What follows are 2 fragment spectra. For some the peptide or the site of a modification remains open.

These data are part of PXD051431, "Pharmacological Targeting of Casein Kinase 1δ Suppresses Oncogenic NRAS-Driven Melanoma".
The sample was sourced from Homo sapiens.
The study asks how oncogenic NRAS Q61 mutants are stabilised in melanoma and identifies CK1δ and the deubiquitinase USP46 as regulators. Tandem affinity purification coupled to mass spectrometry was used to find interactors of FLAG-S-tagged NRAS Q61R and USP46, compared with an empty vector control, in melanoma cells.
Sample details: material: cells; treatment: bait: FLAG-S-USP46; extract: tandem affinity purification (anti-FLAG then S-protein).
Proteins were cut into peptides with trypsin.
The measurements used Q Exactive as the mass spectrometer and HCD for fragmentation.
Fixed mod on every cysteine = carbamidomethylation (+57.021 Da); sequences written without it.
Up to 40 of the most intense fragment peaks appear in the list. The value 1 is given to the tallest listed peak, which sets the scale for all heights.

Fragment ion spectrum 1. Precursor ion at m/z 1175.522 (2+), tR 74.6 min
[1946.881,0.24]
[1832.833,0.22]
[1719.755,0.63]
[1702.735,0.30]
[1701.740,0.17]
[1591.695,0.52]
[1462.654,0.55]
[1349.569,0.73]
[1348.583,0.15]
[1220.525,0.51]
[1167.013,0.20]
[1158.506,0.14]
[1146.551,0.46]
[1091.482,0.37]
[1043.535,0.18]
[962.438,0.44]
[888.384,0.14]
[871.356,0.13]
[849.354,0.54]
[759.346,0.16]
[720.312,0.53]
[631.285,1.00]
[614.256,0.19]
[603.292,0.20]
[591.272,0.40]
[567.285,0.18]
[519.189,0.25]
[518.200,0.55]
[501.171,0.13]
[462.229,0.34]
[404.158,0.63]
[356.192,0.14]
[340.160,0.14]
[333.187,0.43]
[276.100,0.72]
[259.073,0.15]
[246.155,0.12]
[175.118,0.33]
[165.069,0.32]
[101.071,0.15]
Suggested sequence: M(+15.99)QQNIQELEEQ(+0.98)LEEEESAR - 0.99
Theoretical neutral mass: 2349.0278 Da
Neutral mass: 2349.029 Da
Residues whose order the peaks leave open: M1-Q2
Peaks accounted for:
101.071  imm. Q
175.118  y1
246.155  y2
259.073  b2-NH3
276.100  b2
333.187  y3
340.160  b3-CH4SO
356.192  internal QNI
404.158  b3
462.229  y4
501.171  b4-NH3
518.200  b4
567.285  b5-CH4SO
591.272  y5
603.292  a5
614.256  b5-NH3
631.285  b5
720.312  y6
759.346  b6
849.354  y7
871.356  b7-NH3
888.384  b7
962.438  y8
1091.482  y9
1167.013  prec-NH3++
1220.525  y10
1349.569  y11
1462.654  y12
1591.695  y13
1701.740  y14-H2O
1702.735  y14-NH3
1719.755  y14
1832.833  y15
1946.881  y16

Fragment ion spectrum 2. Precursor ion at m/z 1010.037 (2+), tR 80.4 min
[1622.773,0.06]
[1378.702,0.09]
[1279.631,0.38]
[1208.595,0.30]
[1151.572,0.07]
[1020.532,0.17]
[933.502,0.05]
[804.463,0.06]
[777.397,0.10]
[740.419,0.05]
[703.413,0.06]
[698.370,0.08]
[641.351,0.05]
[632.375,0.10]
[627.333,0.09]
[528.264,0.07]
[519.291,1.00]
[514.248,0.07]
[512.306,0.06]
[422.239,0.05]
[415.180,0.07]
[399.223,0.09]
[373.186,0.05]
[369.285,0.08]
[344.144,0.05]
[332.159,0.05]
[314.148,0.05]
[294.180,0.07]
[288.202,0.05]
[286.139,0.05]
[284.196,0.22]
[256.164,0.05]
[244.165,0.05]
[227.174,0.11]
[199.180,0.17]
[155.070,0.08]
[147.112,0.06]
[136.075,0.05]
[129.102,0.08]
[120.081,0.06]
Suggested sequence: IIGLDQ(+0.98)VAGMSETALPGAFK - 0.80 or IIGLDQVAGMSETALPGAFK isolated at M+1 - 0.10
A deamidated peptide is hard to tell from a heavier isotope of the unmodified one.
Neutral mass: 2018.059 Da
Peaks accounted for for the first candidate:
120.081  imm. F
129.102  y1-H2O
147.112  y1
199.180  a2
227.174  b2
284.196  b3
286.139  internal GLD
294.180  y2
344.144  internal DQ(+0.98)V
373.186  internal PGAF
399.223  internal IGLD
415.180  internal GLDQ(+0.98)
422.239  y4
512.306  b5
519.291  y5
632.375  y6
641.351  b6
703.413  y7
740.419  b7
804.463  y8
933.502  y9
1020.532  y10
1151.572  y11
1208.595  y12
1279.631  y13
1378.702  y14
1622.773  y16